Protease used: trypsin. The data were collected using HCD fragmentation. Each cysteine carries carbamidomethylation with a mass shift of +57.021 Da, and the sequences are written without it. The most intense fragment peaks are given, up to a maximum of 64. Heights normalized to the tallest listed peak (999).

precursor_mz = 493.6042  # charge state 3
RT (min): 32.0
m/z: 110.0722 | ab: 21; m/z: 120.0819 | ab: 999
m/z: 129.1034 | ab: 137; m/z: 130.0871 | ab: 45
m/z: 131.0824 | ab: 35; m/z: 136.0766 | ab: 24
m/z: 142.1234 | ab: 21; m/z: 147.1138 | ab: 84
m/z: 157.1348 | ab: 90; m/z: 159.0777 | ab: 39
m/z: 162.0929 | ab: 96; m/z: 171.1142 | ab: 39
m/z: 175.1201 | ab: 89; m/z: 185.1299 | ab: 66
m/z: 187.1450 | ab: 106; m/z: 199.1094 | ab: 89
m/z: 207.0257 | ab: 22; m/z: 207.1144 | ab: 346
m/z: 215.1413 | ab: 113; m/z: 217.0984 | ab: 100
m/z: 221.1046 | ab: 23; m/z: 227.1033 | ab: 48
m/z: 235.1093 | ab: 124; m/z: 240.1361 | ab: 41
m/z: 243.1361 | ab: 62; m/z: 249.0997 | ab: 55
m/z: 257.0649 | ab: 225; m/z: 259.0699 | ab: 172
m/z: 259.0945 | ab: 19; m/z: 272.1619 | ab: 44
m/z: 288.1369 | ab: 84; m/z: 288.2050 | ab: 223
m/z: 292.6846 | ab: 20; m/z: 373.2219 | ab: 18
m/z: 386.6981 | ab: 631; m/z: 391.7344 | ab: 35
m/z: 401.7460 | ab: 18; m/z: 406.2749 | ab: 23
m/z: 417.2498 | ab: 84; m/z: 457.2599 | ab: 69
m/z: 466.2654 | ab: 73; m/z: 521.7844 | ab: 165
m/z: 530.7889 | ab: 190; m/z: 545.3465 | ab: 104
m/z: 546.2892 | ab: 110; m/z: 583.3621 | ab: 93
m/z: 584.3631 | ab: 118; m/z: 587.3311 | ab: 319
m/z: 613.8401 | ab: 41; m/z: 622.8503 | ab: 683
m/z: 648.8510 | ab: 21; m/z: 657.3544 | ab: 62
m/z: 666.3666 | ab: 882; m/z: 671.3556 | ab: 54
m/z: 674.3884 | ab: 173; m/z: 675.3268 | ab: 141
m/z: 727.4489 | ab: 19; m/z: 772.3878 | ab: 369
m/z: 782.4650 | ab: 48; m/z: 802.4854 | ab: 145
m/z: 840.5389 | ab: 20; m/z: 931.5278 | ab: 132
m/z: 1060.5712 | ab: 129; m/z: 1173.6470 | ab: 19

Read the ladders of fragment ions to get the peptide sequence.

The precursor appears at m/z 493.6042 with charge 3+; its neutral mass is 1477.791 Da.

y series read C-terminus first; origin at water plus a proton (19.018):
y1 175.1201: +156.1023 = R
y2 288.2050: +113.0849 = L/I
y3 417.2498: +129.0448 = E
y4 545.3465: +128.0967 = K
y5 674.3884: +129.0419 = E
y6 802.4854: +128.0970 = K
y7 931.5278: +129.0424 = E
y8 1060.5712: +129.0434 = E
y9 1173.6470: +113.0758 = L/I
Step from the last y ion to MH+: 305.15 = a gap that this step does not resolve

Result: <gap 305.15>LEEKEKELR, incomplete where a mass is shown. Leu and Ile weigh the same, so both are written L.

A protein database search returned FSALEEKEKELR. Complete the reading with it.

Gap 305.15 -> FSA (305.138)
Calculated mass 1477.778 Da; observed 1477.791 Da.

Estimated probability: 0.99
Peak identities: y1 175.1201, y2 288.2050, y3 417.2498, y4 545.3465, y5 674.3884, y6 802.4854, y6(2+) 401.7460, y7 931.5278, y7(2+) 466.2654, y8 1060.5712, y8(2+) 530.7889, y9 1173.6470, y9(2+) 587.3311, y10(2+) 622.8503, y11(2+) 666.3666, b2 235.1093, y7-18(2+) 457.2599, y8-18(2+) 521.7844, y10-18(2+) 613.8401, b2-18 217.0984, b3-18 288.1369, a2 207.1144, int(SA-28) 131.0824, int(AL-28) 157.1348, int(SA) 159.0777, int(AL) 185.1299, int(LE-28) 215.1413, int(LE) 243.1361, int(EE) 259.0945, int(SAL) 272.1619, imm F 120.0819